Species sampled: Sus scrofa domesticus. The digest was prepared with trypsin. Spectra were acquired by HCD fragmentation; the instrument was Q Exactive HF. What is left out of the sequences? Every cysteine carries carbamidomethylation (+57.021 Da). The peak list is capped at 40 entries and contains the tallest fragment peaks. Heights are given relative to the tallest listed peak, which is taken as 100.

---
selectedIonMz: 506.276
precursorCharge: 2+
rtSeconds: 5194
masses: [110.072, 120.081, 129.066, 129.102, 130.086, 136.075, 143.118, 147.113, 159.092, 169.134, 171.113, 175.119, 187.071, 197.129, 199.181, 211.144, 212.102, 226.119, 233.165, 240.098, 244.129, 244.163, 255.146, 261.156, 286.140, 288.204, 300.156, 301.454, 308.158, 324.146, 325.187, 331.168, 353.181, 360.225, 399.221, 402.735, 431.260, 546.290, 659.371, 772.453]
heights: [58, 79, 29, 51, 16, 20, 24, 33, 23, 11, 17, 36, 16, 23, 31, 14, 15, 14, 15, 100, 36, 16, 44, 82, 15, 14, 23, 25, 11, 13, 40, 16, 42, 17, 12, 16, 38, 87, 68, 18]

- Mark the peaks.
  147.113 = y1 +K, 261.156 = y2 +N, 360.225 = y3 +V, 431.260 = y4 +A, 546.290 = y5 +D, 659.371 = y6 +I, 772.453 = y7 +I, 240.098 = b2 +(pyro)-QQ, 353.181 = b3 +I, 129.102 = y1-H2O, 130.086 = y1-NH3, 244.129 = y2-NH3, 212.102 = a2, 325.187 = a3, 143.118 = int. AV-CO, 171.113 = int. AV, 187.071 = int. DA, 286.140 = int. DAV, 300.156 = int. IDA, 399.221 = int. IDAV

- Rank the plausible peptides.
  (pyro)-QQIIDAVNK [0.99]

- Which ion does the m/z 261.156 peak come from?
  The ion y2 accounts for m/z 261.156: the last 2 residues (NK), charge 1+.

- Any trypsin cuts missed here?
  None were missed.

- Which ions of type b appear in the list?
  b2 and b3.